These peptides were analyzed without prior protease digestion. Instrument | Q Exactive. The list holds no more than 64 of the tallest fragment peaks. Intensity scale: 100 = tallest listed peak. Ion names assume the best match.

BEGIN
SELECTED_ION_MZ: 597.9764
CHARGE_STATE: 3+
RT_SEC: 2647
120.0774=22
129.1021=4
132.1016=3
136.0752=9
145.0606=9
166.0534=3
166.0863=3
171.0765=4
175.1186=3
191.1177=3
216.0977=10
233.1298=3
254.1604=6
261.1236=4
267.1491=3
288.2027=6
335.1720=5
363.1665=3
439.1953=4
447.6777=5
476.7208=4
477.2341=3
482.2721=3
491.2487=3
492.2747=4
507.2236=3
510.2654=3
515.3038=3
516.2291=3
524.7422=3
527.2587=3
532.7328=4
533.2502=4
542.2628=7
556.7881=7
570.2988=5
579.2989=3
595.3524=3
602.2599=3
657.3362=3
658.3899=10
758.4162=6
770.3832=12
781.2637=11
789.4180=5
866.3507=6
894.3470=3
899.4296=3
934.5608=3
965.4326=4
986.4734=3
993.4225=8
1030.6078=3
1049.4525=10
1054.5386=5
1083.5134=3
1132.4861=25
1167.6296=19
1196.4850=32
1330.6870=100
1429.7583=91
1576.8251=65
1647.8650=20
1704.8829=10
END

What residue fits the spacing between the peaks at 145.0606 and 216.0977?
The gap comes to 71.0371. The residue that fits is alanine (A), residue mass 71.0371.

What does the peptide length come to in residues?
Its length is 15 residues.

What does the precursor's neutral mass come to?
1790.907 Da, calculated as (m/z − 1.00728) × 3.

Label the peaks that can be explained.
- y10, 1330.6870
- y11, 1429.7583
- y12, 1576.8251
- y13, 1647.8650
- y9, 1167.6296
- y6, 770.3832
- b3, 216.0977
- y14, 1704.8829
- b2, 145.0606
- Imm-Y, 136.0752
- y8, 1054.5386
- a4, 335.1720
- int PY, 261.1236
- y4, 510.2654
- y10-NH3++, 657.3362
- int PY-CO, 233.1298
- b4, 363.1665
- y1, 175.1186

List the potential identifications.
  SGAFVYLRQPYYATR, secure, 99%

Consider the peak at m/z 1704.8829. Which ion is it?
Ion y14 is the peak at m/z 1704.8829: the last 14 residues (GAFVYLRQPYYATR), charge 1+.